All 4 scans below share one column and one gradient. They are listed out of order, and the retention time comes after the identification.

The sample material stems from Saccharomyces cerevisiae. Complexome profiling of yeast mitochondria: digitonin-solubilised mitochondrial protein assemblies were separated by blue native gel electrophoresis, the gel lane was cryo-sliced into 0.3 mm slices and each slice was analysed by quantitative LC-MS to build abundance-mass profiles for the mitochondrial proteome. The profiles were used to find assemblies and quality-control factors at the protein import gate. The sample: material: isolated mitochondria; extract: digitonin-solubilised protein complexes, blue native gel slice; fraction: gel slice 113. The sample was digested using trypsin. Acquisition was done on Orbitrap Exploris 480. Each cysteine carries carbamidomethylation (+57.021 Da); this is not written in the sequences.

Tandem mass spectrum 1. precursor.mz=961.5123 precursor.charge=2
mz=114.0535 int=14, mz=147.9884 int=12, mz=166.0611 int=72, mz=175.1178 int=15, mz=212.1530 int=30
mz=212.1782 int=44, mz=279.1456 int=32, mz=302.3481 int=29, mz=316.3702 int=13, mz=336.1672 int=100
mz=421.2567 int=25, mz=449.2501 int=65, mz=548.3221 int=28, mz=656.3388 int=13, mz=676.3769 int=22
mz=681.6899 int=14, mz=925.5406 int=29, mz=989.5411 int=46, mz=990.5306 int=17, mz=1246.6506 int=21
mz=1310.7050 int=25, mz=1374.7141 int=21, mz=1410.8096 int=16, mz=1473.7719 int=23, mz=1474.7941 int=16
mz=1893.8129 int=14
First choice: [Formyl]-HIGIVQQEPVLM[Oxidation]SGTIR
ID confidence: 90%
Lower-ranked matches: n/a
Fragment matches:
166.0611 b1
175.1178 y1
279.1456 b2
336.1672 b3
421.2567 a4
449.2501 b4
548.3221 b5
676.3769 b6
925.5406 y9-CH4SO
989.5411 y9
1246.6506 y11
1310.7050 y12-CH4SO
1374.7141 y12
1473.7719 y13
Eluted at 81.8 min

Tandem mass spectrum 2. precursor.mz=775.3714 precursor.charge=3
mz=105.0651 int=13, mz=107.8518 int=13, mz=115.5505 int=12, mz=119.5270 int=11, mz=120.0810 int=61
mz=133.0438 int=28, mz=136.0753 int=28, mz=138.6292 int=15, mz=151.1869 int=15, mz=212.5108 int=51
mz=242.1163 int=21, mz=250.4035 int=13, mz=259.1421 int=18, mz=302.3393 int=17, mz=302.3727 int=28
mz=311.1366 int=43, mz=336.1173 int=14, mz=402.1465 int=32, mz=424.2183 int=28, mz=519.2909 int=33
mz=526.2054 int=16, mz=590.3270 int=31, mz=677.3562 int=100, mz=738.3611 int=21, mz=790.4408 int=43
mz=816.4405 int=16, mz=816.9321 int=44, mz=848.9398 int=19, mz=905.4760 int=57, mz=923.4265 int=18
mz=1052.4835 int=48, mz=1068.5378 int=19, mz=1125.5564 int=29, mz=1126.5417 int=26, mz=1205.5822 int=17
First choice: MAHEGIVGGAEFGYDISAGSISR
ID confidence: 99%
Lower-ranked matches: n/a
Fragment matches:
120.0810 F immonium
136.0753 Y immonium
336.1173 internal GYD
519.2909 y5
526.2054 b5
590.3270 y6
677.3562 y7
738.3611 b7
790.4408 y8
905.4760 y9
923.4265 b10
1052.4835 b11
1068.5378 y10
1125.5564 y11
Eluted at 87.5 min

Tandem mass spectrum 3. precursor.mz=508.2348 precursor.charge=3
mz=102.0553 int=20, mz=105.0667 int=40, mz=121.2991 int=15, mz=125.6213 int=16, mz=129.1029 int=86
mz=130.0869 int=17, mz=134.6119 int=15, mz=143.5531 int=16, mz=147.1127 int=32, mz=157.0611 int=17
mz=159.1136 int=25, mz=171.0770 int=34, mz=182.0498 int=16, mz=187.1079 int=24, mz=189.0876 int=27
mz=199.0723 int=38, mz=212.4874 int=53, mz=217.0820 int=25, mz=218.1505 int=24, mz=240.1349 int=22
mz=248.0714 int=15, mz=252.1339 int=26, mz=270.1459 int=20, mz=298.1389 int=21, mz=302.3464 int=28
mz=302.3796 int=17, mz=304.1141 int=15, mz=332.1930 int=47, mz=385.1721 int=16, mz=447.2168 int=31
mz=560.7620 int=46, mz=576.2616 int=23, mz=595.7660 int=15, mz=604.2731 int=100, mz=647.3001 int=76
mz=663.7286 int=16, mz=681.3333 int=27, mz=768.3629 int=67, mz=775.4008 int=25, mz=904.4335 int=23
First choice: ESVSSEEKAEN[Deamidated]NAK
ID confidence: 85%
Lower-ranked matches: ESVSSEEKAENN[Deamidated]AK (10%)
Fragment matches, assuming the first:
102.0553 a1
129.1029 y1-H2O
130.0869 y1-NH3
147.1127 y1
159.1136 internal SV-CO
187.1079 internal SV
189.0876 a2
199.0723 b2-H2O
217.0820 b2
218.1505 y2
298.1389 b3-H2O
304.1141 internal SSE
332.1930 y3
385.1721 b4-H2O
447.2168 y4
560.7620 y10++
576.2616 y5
595.7660 y11-NH3++
604.2731 y11++
647.3001 y6
775.4008 y7
904.4335 y8
Eluted at 20.7 min

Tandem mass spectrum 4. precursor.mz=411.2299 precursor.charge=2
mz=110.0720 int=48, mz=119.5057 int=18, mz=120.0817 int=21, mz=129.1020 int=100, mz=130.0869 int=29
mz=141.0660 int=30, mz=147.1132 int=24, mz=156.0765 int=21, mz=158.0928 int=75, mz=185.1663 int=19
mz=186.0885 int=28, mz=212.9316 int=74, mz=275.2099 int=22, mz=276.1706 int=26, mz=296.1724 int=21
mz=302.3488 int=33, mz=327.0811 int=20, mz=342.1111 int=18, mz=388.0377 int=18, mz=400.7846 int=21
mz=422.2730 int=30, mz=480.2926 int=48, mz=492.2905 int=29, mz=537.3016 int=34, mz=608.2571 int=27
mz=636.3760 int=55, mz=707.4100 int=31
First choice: NAVDFKK
ID confidence: 99%
Lower-ranked matches: n/a
Fragment matches:
120.0817 F immonium
129.1020 y1-H2O
130.0869 y1-NH3
147.1132 y1
158.0928 a2
186.0885 b2
275.2099 y2
422.2730 y3
537.3016 y4
636.3760 y5
707.4100 y6
Eluted at 27.6 min